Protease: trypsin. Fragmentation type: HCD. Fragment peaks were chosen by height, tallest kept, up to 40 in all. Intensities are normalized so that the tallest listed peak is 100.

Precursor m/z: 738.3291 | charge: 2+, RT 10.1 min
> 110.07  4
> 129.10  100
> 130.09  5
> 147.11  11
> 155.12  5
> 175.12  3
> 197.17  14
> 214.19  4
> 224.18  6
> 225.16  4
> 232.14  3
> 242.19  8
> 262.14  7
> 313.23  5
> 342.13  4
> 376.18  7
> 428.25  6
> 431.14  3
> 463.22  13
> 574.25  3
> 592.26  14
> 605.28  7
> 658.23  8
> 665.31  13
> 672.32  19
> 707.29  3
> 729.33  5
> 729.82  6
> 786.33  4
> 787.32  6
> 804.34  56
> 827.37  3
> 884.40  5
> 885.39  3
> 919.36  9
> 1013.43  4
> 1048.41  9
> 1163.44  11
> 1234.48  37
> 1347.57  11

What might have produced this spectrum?
KIADEDPDESNDK
How sure: 99%

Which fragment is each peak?
y1 147.11 | y2 262.14 | y3 376.18 | y4 463.22 | y5 592.26 | y6 707.29 | y7 804.34 | y8 919.36 | y9 1048.41 | y10 1163.44 | y11 1234.48 | y12 1347.57 | b2 242.19 | b3 313.23 | b4 428.25 | b6 672.32 | b8 884.40 | y1-H2O 129.10 | y1-NH3 130.09 | y5-H2O 574.25 | y7-H2O 786.33 | y7-NH3 787.32 | b2-H2O 224.18 | b2-NH3 225.16 | a2 214.19 | parent-H2O²⁺ 729.33 | parent-NH3²⁺ 729.82 | int EDP 342.13 | int ADED 431.14 | int PDESND 658.23

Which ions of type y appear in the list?
y1, y2, y3, y4, y5, y6, y7, y8, y9, y10, y11 and y12.